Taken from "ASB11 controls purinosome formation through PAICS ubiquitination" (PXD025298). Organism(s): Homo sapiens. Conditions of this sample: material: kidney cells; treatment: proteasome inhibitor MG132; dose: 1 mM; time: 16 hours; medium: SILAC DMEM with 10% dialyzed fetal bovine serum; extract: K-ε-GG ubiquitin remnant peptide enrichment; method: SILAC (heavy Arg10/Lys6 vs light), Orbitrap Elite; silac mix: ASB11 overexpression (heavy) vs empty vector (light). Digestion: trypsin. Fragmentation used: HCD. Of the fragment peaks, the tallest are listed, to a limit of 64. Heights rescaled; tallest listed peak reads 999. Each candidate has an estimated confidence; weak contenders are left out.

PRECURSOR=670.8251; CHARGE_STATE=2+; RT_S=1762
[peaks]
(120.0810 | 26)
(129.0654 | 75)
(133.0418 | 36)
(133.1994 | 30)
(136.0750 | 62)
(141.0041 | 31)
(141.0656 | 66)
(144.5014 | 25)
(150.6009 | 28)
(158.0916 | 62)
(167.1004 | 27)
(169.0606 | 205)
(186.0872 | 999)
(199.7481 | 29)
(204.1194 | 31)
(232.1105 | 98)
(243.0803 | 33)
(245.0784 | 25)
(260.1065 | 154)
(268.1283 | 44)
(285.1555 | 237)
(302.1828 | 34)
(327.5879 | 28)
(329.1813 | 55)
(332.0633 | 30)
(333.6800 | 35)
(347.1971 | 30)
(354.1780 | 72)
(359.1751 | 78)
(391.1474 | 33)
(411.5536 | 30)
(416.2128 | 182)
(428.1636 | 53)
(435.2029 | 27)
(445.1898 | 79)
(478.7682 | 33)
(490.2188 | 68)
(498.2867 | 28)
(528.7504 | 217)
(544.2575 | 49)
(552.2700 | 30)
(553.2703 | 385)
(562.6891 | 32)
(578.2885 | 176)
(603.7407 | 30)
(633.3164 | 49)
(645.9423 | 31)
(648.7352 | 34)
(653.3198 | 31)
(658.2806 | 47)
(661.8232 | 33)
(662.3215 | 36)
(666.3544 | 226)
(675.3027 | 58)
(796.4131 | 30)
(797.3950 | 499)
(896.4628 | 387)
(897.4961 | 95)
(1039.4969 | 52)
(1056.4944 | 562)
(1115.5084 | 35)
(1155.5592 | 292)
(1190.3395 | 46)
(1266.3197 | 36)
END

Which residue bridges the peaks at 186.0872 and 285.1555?
For a gap of 99.0683, the match is valine (V), with residue mass 99.0684.

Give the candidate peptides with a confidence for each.
GQVC(cam)VMIHSGSR(+10)
Probability correct: 99%

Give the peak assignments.
* 329.18 = y3
* 416.21 = y4
* 553.27 = y5
* 666.35 = y6
* 333.68 = y6^2
* 797.40 = y7
* 896.46 = y8
* 1056.49 = y9
* 528.75 = y9^2
* 1155.56 = y10
* 578.29 = y10^2
* 186.09 = b2
* 285.16 = b3
* 445.19 = b4
* 544.26 = b5
* 169.06 = b2-17
* 268.13 = b3-17
* 428.16 = b4-17
* 158.09 = a2
* 661.82 = prec-18^2
* 232.11 = internal VC(cam)-28
* 260.11 = internal VC(cam)
* 359.18 = internal VC(cam)V
* 391.15 = internal C(cam)VM
* 490.22 = internal VC(cam)VM
* 133.04 = C(cam) immonium
* 662.32 = prec-18^2 iso1

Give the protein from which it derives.
RNA-splicing ligase RtcB homolog (RTCB, Q9Y3I0), residues 252 to 263.